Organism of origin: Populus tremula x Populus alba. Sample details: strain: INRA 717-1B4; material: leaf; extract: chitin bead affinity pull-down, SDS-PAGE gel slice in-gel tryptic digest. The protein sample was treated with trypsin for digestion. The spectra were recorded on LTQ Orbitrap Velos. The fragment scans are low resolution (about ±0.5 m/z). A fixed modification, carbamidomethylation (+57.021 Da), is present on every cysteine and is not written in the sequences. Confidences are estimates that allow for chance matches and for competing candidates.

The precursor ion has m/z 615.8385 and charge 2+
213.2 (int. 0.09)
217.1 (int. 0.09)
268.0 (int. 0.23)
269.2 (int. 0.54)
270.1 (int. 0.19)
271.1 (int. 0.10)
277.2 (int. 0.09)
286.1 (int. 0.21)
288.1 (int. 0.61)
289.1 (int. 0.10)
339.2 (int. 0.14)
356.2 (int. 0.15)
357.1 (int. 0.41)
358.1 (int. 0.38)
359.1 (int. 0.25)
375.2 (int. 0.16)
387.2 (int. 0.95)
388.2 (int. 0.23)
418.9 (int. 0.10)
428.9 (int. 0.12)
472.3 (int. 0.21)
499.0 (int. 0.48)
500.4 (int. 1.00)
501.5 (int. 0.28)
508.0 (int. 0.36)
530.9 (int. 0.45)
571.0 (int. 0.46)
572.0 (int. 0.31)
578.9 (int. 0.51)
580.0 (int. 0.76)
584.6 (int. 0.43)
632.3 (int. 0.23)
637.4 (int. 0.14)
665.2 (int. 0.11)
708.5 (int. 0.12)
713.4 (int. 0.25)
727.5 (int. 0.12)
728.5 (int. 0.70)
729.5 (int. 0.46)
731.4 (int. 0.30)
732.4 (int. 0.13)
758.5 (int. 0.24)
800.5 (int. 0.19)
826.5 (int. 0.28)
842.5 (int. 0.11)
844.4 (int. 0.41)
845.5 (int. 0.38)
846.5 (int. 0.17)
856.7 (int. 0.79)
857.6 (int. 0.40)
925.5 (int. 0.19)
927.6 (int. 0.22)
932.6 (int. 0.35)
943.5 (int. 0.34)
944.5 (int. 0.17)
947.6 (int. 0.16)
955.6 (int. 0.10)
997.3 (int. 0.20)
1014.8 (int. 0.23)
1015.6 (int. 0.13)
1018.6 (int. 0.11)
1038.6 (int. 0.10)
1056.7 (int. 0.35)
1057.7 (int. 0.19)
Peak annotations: 288.1 (y2) | 387.2 (y3) | 500.4 (y4) | 728.5 (y6) | 856.7 (y7) | 428.9 (y7(2+)) | 927.6 (y8) | 1014.8 (y9) | 508.0 (y9(2+)) | 217.1 (b2) | 375.2 (b4) | 632.3 (b6) | 731.4 (b7) | 844.4 (b8) | 943.5 (b9) | 1056.7 (b10) | 286.1 (b3-H2O) | 357.1 (b4-H2O) | 713.4 (b7-H2O) | 826.5 (b8-H2O) | 925.5 (b9-H2O) | 1038.6 (b10-H2O) | 388.2 (y3 iso1) | 501.5 (y4 iso1) | 732.4 (b7 iso1) | 857.6 (y7 iso1) | 944.5 (b9 iso1) | 1015.6 (y9 iso1) | 1057.7 (b10 iso1)
Sequences that fit:
- DTSAQEVLVIR	0.99
Modified residues: none | Mass error: +0.7 ppm | Explained intensity: 53% | Cleavages seen: 9 of 10 | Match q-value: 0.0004 | Neutral mass: 1229.662 Da | Residues whose order the peaks leave open: D1-T2